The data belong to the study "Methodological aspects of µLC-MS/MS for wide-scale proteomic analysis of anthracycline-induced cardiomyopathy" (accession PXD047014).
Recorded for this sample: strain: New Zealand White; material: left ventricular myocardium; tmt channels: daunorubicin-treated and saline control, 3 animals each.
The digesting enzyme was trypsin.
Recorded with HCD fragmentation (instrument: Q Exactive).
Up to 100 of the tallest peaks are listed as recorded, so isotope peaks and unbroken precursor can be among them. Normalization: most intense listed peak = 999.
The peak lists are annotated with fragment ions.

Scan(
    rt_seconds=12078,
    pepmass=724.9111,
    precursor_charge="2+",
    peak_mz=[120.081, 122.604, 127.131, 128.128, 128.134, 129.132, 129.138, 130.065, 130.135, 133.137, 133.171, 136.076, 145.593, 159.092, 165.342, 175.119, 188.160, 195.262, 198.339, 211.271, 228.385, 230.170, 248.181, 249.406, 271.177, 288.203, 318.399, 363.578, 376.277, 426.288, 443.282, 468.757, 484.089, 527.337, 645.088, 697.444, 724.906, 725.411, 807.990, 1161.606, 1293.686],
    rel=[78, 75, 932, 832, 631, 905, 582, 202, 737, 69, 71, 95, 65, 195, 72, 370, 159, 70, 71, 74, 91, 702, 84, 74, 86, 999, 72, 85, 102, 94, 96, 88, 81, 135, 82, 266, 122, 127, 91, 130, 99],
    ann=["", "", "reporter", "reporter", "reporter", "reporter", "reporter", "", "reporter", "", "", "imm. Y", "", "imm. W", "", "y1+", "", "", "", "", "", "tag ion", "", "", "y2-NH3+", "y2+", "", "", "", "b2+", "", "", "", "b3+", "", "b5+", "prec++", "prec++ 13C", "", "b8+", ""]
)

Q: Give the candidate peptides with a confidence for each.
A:
1. [TMT6plex]-PVTLGYWDIR (confidence 0.99)

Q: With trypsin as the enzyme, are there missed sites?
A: The peptide contains none.

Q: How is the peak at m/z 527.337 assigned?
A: m/z 527.337: b3+, the first 3 residues (PVT), charge 1+.

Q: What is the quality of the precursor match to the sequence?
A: The calculated m/z comes out at 724.9086, for an error of +3.5 ppm.

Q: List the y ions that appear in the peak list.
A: y1 and y2.